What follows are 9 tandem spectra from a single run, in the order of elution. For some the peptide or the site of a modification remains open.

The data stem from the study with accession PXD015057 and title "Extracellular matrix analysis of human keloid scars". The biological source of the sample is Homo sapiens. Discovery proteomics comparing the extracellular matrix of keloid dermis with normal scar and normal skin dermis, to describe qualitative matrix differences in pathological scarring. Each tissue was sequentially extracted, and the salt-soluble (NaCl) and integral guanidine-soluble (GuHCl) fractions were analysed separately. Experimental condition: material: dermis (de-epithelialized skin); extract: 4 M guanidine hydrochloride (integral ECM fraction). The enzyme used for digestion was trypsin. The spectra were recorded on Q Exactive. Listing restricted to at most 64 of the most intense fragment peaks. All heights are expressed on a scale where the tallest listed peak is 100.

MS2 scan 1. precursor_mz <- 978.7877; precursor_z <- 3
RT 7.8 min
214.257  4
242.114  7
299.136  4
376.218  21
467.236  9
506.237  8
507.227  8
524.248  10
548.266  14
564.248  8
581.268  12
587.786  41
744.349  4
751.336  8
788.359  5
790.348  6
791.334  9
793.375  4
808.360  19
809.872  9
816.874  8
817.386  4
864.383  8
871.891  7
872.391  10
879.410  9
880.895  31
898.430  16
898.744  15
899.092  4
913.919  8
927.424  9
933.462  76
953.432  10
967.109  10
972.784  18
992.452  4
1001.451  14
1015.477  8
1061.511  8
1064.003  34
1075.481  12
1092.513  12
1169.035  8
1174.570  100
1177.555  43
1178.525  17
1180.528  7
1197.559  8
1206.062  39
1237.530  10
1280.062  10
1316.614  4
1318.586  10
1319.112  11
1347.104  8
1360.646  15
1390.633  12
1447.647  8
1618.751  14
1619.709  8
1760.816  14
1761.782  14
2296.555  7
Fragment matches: y_13 = 1174.570 | y_10 = 933.462 | y_26^2 = 1177.555 | y_13^2 = 587.786 | y_27^2 = 1206.062 | y_23^2 = 1064.003 | b_20^2 = 880.895 | y_4 = 376.218 | b_10 = 808.360 | p-H2O^3 = 972.784 | y_15 = 1360.646 | y_18 = 1618.751 | b_23^2 = 1001.451 | y_6 = 548.266 | y_24^2 = 1092.513 | y_31^2 = 1390.633 | b_7 = 581.268 | b_13 = 1075.481 | b_6 = 524.248 | b_20-NH3^2 = 872.391 | b_29^2 = 1280.062 | y_10^2 = 467.236 | y_18^2 = 809.872 | y_31^3 = 927.424 | b_10-NH3 = 791.334 | y_22^2 = 1015.477 | y_16 = 1447.647 | y_26-NH3^2 = 1169.035 | y_12 = 1061.511 | b_7-NH3 = 564.248 | b_6-NH3 = 507.227 | b_6-H2O = 506.237 | b_9 = 751.336 | y_27-NH3^2 = 1197.559 | y_30^2 = 1347.104 | b_20-H2O^2 = 871.891 | b_3 = 242.114 | b_10-H2O = 790.348 | b_23-H2O^2 = 992.452 | b_4 = 299.136 | b_15 = 1316.614 | b_17^2 = 744.349
Sequence: GPSGPQGP(ox)GGPP(ox)GP(ox)KGNSGEP(ox)GAP(ox)GSKGDTGAK (0.70) or something unlisted (0.30)

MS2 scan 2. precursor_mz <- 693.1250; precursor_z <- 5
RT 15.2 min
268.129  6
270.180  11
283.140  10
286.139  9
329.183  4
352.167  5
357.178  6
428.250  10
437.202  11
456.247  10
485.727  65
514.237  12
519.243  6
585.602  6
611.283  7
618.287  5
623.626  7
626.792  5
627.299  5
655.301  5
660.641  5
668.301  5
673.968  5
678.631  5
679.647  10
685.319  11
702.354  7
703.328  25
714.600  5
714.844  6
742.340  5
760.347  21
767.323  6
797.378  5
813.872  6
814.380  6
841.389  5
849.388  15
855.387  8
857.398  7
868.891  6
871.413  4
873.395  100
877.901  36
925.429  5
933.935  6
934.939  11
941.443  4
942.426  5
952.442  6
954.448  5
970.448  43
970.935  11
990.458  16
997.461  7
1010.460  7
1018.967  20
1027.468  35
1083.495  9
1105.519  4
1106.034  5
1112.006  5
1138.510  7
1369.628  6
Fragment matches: y_9 = 873.395 | y_10^2 = 485.727 | y_10 = 970.448 | y_11 = 1027.468 | y_7 = 703.328 | y_8 = 760.347 | y_11^2 = 514.237 | y_9^2 = 437.202 | b_3 = 270.180 | y_7-H2O = 685.319 | a_5 = 428.250 | b_5 = 456.247 | internal-GPQ = 283.140 | internal-VGE = 286.139 | y_9-H2O = 855.387 | y_12-NH3 = 1138.510 | internal-P(ox)GP = 268.129 | y_10-H2O = 952.442 | y_5 = 519.243 | y_13^2+i = 627.299 | y_14^2 = 655.301 | y_8-H2O = 742.340 | y_13^2 = 626.792 | y_7^2 = 352.167 | b_25^2 = 1105.519
Sequence: GLVGEP(ox)GPAGSKGESGNKGEP(ox)GSAGPQGPP(ox)GPSGEEGK (0.25) or GLVGEP(ox)GP(ox)AGSKGESGNKGEPGSAGPQGPP(ox)GPSGEEGK (0.10) or something unlisted (0.65)
Positional isomers that this scan does not fully resolve.

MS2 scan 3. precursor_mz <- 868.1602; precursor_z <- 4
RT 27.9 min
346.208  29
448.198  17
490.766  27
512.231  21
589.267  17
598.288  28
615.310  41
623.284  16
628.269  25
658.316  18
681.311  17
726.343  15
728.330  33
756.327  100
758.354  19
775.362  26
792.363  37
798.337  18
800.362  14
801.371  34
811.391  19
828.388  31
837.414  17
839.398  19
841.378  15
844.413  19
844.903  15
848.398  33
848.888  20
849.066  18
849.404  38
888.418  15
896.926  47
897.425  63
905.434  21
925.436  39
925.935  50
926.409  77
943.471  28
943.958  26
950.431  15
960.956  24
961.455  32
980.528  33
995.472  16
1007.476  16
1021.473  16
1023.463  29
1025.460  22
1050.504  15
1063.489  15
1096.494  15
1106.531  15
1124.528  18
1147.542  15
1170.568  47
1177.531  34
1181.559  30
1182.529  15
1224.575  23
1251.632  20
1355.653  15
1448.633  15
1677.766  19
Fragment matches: nothing assigned
Sequence: no reliable match

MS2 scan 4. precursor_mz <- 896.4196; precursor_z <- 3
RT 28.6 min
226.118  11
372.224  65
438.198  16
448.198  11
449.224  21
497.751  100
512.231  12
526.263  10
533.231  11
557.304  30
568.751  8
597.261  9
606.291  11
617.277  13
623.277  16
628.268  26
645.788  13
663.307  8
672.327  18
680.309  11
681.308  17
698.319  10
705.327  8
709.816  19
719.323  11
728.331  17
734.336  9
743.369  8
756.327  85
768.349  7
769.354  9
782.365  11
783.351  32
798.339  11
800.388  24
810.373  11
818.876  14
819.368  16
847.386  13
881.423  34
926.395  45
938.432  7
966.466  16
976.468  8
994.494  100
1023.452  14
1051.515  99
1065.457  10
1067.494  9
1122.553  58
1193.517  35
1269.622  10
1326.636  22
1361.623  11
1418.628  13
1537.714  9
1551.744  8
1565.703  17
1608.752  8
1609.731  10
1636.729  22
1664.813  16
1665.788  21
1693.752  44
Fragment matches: y_11^2 = 497.751 | y_11 = 994.494 | y_12 = 1051.515 | b_8 = 756.327 | y_4 = 372.224 | y_13 = 1122.553 | b_10 = 926.395 | b_19 = 1693.752 | b_13 = 1193.517 | y_20^2 = 881.423 | b_17^2 = 783.351 | y_6 = 557.304 | internal-P(ox)GDRGE = 628.268 | y_9 = 800.388 | b_18 = 1636.729 | y_15 = 1326.636 | y_10^2 = 449.224 | b_16^2 = 709.816 | y_7 = 672.327 | a_8 = 728.331 | b_17 = 1565.703 | b_15^2 = 681.308 | y_22^2 = 966.466 | internal-P(ox)GPP(ox)G = 438.198 | y_19 = 1664.813 | b_11 = 1023.452 | b_18^2 = 818.876 | b_16 = 1418.628 | b_19^2 = 847.386 | b_14^2 = 645.788 | b_11^2 = 512.231 | internal-QP = 226.118 | y_14 = 1269.622 | y_12^2 = 526.263 | b_13^2 = 597.261 | y_8 = 743.369 | y_18 = 1551.744 | b_12^2 = 568.751
Sequence: GAP(ox)GDRGEP(ox)GPP(ox)GPAGFAGPPGADGQPGAK (0.45) or something unlisted (0.55)

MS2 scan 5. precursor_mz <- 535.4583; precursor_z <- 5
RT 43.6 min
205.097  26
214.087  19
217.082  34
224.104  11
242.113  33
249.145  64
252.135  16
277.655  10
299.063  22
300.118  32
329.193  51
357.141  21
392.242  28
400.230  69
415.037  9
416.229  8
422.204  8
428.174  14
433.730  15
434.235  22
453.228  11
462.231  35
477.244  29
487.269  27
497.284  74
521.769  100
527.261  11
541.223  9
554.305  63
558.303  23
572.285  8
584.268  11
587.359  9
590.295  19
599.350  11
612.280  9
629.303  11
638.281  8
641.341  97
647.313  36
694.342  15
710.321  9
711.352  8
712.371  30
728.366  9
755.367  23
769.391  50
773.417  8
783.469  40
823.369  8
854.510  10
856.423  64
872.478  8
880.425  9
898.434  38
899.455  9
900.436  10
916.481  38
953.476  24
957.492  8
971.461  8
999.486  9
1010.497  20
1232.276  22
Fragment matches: y_7 = 641.341 | y_5 = 497.284 | y_4 = 400.230 | y_10 = 856.423 | y_5^2 = 249.145 | y_6 = 554.305 | y_3 = 329.193 | y_9 = 769.391 | b_10 = 898.434 | b_7 = 647.313 | b_5 = 462.231 | internal-GSP = 242.113 | y_8 = 712.371 | y_11^2 = 477.244 | b_2 = 205.097 | y_11 = 953.476 | y_12 = 1010.497 | b_6 = 590.295 | internal-GPP = 252.135 | internal-GSP-H2O = 224.104 | b_7-H2O = 629.303 | y_6^2 = 277.655 | b_10-H2O = 880.425 | internal-P(ox)GSPGE = 541.223 | b_6-H2O = 572.285 | internal-PGPP(ox)G = 422.204 | y_16^2 = 711.352
Sequence: GFSGLQGPPGPP(ox)GSPGEQGPSGASGPAGPR (0.40) or GFSGLQGPPGPPGSP(ox)GEQGPSGASGPAGPR (0.25) or GFSGLQGPP(ox)GPPGSPGEQGPSGASGPAGPR (0.05) or something unlisted (0.30)
Positional isomers that this scan does not fully resolve.

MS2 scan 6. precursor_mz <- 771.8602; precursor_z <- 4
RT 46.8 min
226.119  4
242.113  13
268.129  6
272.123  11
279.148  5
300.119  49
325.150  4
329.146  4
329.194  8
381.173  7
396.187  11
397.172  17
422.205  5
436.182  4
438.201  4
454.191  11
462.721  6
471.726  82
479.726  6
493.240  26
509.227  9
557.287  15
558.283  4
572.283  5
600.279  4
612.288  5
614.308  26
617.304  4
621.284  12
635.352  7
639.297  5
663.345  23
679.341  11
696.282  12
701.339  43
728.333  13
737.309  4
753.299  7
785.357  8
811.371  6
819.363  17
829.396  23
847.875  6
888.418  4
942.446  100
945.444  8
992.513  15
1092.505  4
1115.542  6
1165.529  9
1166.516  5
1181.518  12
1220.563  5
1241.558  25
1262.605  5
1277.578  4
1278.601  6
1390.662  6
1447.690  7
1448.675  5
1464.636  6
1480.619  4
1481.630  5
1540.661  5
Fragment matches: y_10 = 942.446 | y_10^2 = 471.726 | internal-P(ox)GE = 300.119 | y_7 = 701.339 | internal-P(ox)GPPGA = 493.240 | y_6 = 614.308 | y_13 = 1241.558 | b_8 = 663.345 | y_9 = 829.396 | y_17^2 = 819.363 | internal-PP(ox)GE = 397.172 | y_5 = 557.287 | internal-GAP(ox) = 242.113 | y_13^2 = 621.284 | internal-P(ox)GPQ = 396.187 | y_3 = 329.194 | b_16 = 1447.690 | a_8 = 635.352 | b_15 = 1390.662 | b_13 = 1115.542 | y_10-H2O^2 = 462.721 | internal-P(ox)GP = 268.129 | y_18^2 = 847.875 | internal-P(ox)GPPG = 422.205 | y_5^2 = 279.148 | y_16 = 1540.661 | b_14 = 1262.605 | internal-P(ox)GAS = 329.146 | internal-P(ox)GPQGF = 600.279 | internal-PQ = 226.119 | internal-GPP(ox)G = 325.150
Sequence: GLP(ox)GPPGAP(ox)GPQGFQGPP(ox)GEP(ox)GEP(ox)GASGPMGPR (0.15) or GLPGPP(ox)GAP(ox)GPQGFQGPP(ox)GEP(ox)GEP(ox)GASGPMGPR (0.15) or GLP(ox)GPP(ox)GAPGPQGFQGPP(ox)GEP(ox)GEP(ox)GASGPMGPR (0.05) or something unlisted (0.65)
Positional isomers that this scan does not fully resolve.

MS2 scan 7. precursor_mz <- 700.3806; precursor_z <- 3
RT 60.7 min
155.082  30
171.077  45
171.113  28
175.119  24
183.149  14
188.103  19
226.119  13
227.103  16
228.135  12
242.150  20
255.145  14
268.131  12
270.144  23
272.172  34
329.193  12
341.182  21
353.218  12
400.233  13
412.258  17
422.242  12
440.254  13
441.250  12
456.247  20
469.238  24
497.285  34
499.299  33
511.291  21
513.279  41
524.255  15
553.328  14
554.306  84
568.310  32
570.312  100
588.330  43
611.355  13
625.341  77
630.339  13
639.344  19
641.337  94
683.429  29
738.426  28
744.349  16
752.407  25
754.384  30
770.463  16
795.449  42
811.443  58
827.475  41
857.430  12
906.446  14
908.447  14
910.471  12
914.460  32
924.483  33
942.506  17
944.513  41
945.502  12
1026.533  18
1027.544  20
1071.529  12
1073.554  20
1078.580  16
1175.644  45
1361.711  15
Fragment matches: y_6 = 554.306 | y_7 = 625.341 | y_13 = 1175.644 | y_13^2 = 588.330 | b_10 = 795.449 | y_5 = 497.285 | b_11 = 924.483 | b_7 = 568.310 | b_2 = 171.113 | b_9 = 738.426 | y_1 = 175.119 | internal-P(ox)GVAGA = 469.238 | internal-P(ox)GV = 270.144 | b_6 = 511.291 | b_4 = 341.182 | internal-GIA = 242.150 | b_8 = 639.344 | a_5 = 412.258 | b_16 = 1361.711 | a_8 = 611.355 | b_5 = 440.254 | internal-AGP = 226.119 | y_4 = 400.233 | internal-GVA = 228.135 | internal-P(ox)GP = 268.131 | b_5-H2O = 422.242
Sequence: GLP(ox)GVAGAVGEP(ox)GPLGIAGPPGAR (0.70) or something unlisted (0.30)

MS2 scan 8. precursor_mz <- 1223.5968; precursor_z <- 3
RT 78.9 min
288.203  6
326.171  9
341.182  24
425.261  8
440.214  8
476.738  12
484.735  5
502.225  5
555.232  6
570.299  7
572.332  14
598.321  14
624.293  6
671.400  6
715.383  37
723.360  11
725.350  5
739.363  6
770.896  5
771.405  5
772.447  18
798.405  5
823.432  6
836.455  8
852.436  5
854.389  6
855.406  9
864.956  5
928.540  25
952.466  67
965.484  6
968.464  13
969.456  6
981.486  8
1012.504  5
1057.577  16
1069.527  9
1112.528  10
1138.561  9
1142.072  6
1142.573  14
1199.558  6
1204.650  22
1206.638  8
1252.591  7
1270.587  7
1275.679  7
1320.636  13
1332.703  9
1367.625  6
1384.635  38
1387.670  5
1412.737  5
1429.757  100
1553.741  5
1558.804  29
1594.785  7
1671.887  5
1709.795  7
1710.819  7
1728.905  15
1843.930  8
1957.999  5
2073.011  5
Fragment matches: y_13 = 1429.757 | b_13 = 1384.635 | y_13^2 = 715.383 | y_14 = 1558.804 | y_8 = 928.540 | y_10 = 1204.650 | y_6 = 772.447 | y_9 = 1057.577 | y_16 = 1728.905 | y_4 = 572.332 | y_21^2+i = 1142.573 | b_13-CH4SO = 1320.636 | b_7 = 723.360 | b_10 = 1112.528 | b_16^2 = 855.406 | internal-PLD = 326.171 | y_12 = 1332.703 | y_17 = 1843.930 | y_3 = 425.261 | internal-NPLD = 440.214 | b_8 = 836.455 | b_12 = 1270.587 | y_11 = 1275.679 | b_15 = 1594.785 | b_12-H2O = 1252.591 | b_16 = 1709.795 | b_9 = 965.484 | y_21^2 = 1142.072 | b_11 = 1199.558 | b_13-NH3 = 1367.625 | y_5 = 671.400 | y_2 = 288.203 | b_6 = 624.293 | y_19 = 2073.011 | y_15 = 1671.887 | y_18 = 1957.999 | y_13-NH3 = 1412.737 | y_14-H2O^2 = 770.896 | y_16^2 = 864.956
Sequence: GMNALHVLEM(ox)SANPLDNN(deam)GIEPGAFEGVTVFHIR at M+2 (0.90)
PTMs: oxidation on M10 and deamidation on N18 | Calculated monoisotopic mass: 3665.7607 Da | Cleavages seen: 25 of 33 | Source protein: Asporin (ASPN, Q9BXN1)

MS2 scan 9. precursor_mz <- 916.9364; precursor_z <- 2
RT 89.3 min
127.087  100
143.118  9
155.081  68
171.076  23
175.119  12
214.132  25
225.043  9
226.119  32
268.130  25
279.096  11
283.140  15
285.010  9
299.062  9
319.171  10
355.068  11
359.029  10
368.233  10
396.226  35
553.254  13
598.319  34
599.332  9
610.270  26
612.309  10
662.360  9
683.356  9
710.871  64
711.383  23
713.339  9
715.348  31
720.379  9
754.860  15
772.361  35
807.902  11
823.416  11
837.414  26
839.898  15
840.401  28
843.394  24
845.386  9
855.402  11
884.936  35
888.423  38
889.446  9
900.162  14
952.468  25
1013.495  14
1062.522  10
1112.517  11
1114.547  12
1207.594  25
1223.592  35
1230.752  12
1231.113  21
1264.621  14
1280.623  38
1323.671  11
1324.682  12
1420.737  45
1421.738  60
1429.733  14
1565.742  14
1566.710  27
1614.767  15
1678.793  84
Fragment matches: a_2 = 127.087 | y_18 = 1678.793 | b_2 = 155.081 | y_19^2 = 888.423 | y_14 = 1280.623 | y_13 = 1223.592 | y_8 = 772.361 | internal-AGP = 226.119 | y_7 = 715.348 | y_18^2+i = 840.401 | b_7 = 610.270 | y_2-H2O = 214.132 | b_3 = 268.130 | y_9 = 843.394 | internal-P(ox)G = 171.076 | y_16^2 = 754.860 | y_18^2 = 839.898 | y_11 = 1013.495 | y_17 = 1565.742 | b_6 = 553.254 | y_1 = 175.119 | y_3 = 319.171 | y_13^2 = 612.309
Sequence: GPP(ox)GPMGPP(ox)GLAGPP(ox)GESGR (0.65) or something unlisted (0.35)